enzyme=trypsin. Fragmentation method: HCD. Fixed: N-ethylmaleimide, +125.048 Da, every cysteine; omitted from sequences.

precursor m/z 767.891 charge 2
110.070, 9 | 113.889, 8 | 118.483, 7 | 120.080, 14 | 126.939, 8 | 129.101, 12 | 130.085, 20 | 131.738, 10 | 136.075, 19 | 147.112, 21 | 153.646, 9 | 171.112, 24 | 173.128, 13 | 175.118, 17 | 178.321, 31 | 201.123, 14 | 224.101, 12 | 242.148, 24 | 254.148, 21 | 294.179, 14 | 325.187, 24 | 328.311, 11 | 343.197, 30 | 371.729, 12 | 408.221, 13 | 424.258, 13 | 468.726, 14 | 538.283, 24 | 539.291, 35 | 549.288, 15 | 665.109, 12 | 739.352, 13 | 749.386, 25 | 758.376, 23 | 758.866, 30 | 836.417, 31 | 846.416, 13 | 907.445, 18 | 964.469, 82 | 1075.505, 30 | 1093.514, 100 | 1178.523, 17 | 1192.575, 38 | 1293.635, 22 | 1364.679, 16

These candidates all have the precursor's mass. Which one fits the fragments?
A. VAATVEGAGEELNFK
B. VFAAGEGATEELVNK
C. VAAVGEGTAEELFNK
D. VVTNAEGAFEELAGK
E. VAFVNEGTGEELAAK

Answer: A
Ion matches (b and y): 13 for A, 1 for B, 6 for C, 1 for D and 3 for E.

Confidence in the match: 99%
Annotated peaks: 147.11 is y1, 294.18 is y2, 408.22 is y3, 836.42 is y7, 907.45 is y8, 964.47 is y9, 1093.51 is y10, 1192.58 is y11, 1293.64 is y12, 1364.68 is y13, 171.11 is b2, 242.15 is b3, 343.20 is b4, 129.10 is y1-H2O, 130.09 is y1-NH3, 1075.51 is y10-H2O, 325.19 is b4-H2O, 424.26 is b5-H2O, 173.13 is int(TV-CO), 201.12 is int(TV), 120.08 is immonium F